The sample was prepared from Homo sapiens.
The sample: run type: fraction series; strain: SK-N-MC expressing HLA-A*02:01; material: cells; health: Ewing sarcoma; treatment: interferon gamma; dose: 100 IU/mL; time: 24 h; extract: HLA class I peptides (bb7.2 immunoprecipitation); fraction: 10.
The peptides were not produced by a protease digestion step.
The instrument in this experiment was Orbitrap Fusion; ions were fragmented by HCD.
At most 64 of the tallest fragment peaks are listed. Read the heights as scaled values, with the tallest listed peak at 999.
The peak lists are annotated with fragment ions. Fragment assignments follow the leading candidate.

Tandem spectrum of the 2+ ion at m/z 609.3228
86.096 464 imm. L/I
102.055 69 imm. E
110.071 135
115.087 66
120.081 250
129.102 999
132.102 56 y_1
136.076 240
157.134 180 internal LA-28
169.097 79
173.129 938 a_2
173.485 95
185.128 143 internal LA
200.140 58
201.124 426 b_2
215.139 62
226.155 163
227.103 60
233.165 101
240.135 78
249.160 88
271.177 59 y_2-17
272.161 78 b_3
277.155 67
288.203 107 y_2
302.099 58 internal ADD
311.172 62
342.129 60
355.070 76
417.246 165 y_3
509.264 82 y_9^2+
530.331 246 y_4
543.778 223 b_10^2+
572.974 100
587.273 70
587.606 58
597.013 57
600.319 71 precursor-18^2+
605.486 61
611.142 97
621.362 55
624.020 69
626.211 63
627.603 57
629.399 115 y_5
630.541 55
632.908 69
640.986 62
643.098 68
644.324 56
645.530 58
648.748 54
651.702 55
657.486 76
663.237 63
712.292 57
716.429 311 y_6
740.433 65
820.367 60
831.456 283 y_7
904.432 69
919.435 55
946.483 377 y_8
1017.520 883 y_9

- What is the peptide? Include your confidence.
  SLADDSVLERL (confidence 99%)

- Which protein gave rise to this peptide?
  Midasin (MDN1, Q9NU22), residues 1471 to 1481.